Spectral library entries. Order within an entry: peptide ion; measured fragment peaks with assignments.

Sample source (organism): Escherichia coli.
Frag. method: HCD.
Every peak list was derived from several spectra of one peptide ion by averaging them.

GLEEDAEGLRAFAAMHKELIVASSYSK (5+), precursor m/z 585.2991
201.124	14	?
213.088	13	?
213.161	6	internal IV
215.140	14	?
217.082	6	?
228.135	7	?
231.098	14	internal EE-CO
234.146	28	y2+
241.083	27	internal EE-H2O
259.093	8	internal EE
300.156	9	b3+
356.110	35	?
397.210	17	y3+
399.153	7	?
427.148	12	?
484.242	22	y4+
542.300	8	?
571.274	62	y5+
575.978	6	?
576.320	6	?
606.821	10	?
612.848	5	y11++
612.988	6	?
613.328	8	?
624.302	8	y6-H2O+
642.312	100	y6+
656.003	10	?
663.362	9	?
681.377	10	y12++
689.026	5	?
699.852	7	?
719.906	10	?
721.395	5	?
723.372	6	y7-H2O+
727.064	27	y20+++
727.885	5	?
741.380	50	y7+
763.407	7	?
764.387	13	?
770.078	19	y21+++
782.416	6	y14++
784.425	8	?
793.758	14	y22+++
817.935	6	y15++
818.446	19	?
820.433	10	?
820.921	12	?
832.101	24	y23+++
854.466	13	y8+
869.463	6	?
876.934	5	?
877.456	11	?
884.414	7	?
885.431	9	?
926.985	7	y17++
932.975	6	?
940.956	9	?
953.439	6	?
967.549	11	y9+
997.497	9	?
1006.506	7	?
1096.592	19	y10+
1133.547	7	?
1224.688	7	y11+
Probability: 99%

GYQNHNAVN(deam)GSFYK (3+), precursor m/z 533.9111
120.082	22	immonium F
129.103	59	y1-H2O+
130.087	18	y1-NH3+
136.077	100	immonium Y
143.119	11	?
147.114	26	y1+
155.119	10	?
169.135	7	?
175.120	14	?
193.099	95	a2+
212.104	12	?
212.141	12	?
217.119	6	?
218.152	8	?
219.080	7	?
221.093	9	b2+
240.136	7	?
247.146	7	?
249.100	19	?
285.140	7	?
296.162	6	?
302.040	7	?
310.178	25	y2+
311.174	8	?
311.210	13	?
314.174	9	?
315.702	6	?
332.195	7	?
341.184	8	?
348.168	10	?
379.173	9	?
405.230	6	?
419.206	7	?
420.197	8	?
457.246	6	y3+
460.290	9	?
475.270	11	?
477.186	6	?
492.263	9	?
494.281	10	?
494.613	12	?
548.227	9	?
559.358	6	?
565.251	7	?
569.274	10	y10++
570.824	19	?
601.301	26	y5+
619.834	9	?
621.348	15	?
630.398	12	?
651.350	15	?
672.804	7	?
673.301	8	?
681.316	11	y12-H2O++
681.813	21	y12-NH3++
716.329	54	y6+
750.418	10	?
759.439	15	?
785.335	23	b7+
815.400	9	y7+
830.477	17	?
886.424	6	?
1000.475	8	y9+
1140.629	6	?
Probability: 99%

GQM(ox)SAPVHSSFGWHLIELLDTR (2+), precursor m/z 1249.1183
101.720	4	?
104.983	13	?
106.496	4	?
110.072	68	immonium H
120.081	7	immonium F
129.066	12	?
133.060	5	?
134.993	58	?
141.066	10	?
152.034	9	?
158.093	4	a2+
159.092	7	immonium W
169.061	31	b2-NH3+
169.133	6	?
175.118	6	y1+
186.087	41	b2+
195.076	3	?
224.102	4	?
232.140	5	?
235.074	12	internal M(ox)S
244.141	4	?
259.139	4	y2-NH3+
260.106	5	?
276.167	100	y2+
303.413	18	?
303.456	14	?
306.111	9	internal M(ox)SA
312.169	3	?
315.232	4	?
326.578	3	?
373.133	5	?
488.216	5	?
504.268	5	y4+
518.240	7	?
555.316	6	?
562.587	4	?
604.308	6	?
616.797	4	?
617.357	11	y5+
625.311	6	?
658.283	5	?
670.021	5	?
746.409	20	y6+
837.433	10	y14++
859.486	32	y7+
896.970	5	y15-H2O++
905.956	8	y15++
972.576	21	y8+
1004.525	4	?
1109.634	6	y9+
1116.571	48	?
Probability: 99%

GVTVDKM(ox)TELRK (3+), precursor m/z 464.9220
101.072	3	?
110.072	14	?
129.103	100	a2+
130.087	4	y1-NH3+
147.113	6	y1+
155.118	2	?
157.098	17	b2+
173.129	23	?
175.120	10	?
213.124	2	?
226.119	8	?
240.135	3	b3-H2O+
244.130	9	internal DK
258.146	3	b3+
288.204	2	?
303.215	2	y2+
316.151	2	internal TVD
361.028	3	?
397.216	2	y6++
406.890	2	?
412.894	4	y10+++
416.299	6	y3+
429.266	4	y7-CH4SO++
437.587	2	?
458.920	3	prec-H2O+++
461.264	8	y7++
486.779	8	y8-CH4SO++
509.773	3	y8-H2O++
518.778	18	y8++
522.789	2	?
536.313	4	y9-CH4SO++
545.343	3	y4+
554.789	4	?
568.313	9	y9++
577.832	2	?
586.837	18	y10-CH4SO++
609.831	4	y10-H2O++
618.836	29	y10++
646.390	7	y5+
729.428	7	y6-CH4SO+
793.424	6	y6+
972.550	4	y8-CH4SO+
1036.549	5	y8+
Probability: 99%